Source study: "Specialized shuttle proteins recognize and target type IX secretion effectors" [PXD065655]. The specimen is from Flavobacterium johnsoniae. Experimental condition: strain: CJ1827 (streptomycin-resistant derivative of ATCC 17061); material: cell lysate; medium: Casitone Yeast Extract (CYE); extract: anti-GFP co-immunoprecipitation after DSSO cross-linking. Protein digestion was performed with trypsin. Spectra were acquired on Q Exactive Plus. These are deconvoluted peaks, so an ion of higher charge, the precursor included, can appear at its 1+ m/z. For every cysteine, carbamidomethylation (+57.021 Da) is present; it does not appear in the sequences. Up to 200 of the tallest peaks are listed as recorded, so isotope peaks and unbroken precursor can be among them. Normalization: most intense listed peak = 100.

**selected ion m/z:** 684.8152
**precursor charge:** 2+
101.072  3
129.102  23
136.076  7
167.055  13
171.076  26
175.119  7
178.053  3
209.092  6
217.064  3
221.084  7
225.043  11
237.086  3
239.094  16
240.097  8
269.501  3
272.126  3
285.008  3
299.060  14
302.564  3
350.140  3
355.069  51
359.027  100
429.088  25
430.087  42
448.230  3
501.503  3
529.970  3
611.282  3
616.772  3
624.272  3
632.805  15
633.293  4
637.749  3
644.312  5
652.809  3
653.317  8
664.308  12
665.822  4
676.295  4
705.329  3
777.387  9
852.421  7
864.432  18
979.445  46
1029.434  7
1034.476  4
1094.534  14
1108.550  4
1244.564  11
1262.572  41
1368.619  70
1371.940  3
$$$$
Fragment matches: 175.119 is y1 +R, 448.230 is y3 +WS, 664.308 is y5 +SE, 777.387 is y6 +I, 864.432 is y7 +S, 979.445 is y8 +D, 705.329 is b6, 676.295 is parent-NH3++, 1368.619 is parent
Rank 1: M(+15.99)NKDSISEWSR - 99%
PTMs: oxidation on M1; Elemental formula: C56H89N17O21S; Error: +1.4 ppm; Explained intensity: 25%; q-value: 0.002; Residues whose order the peaks leave open: M1-K3, S7-E8, W9-S10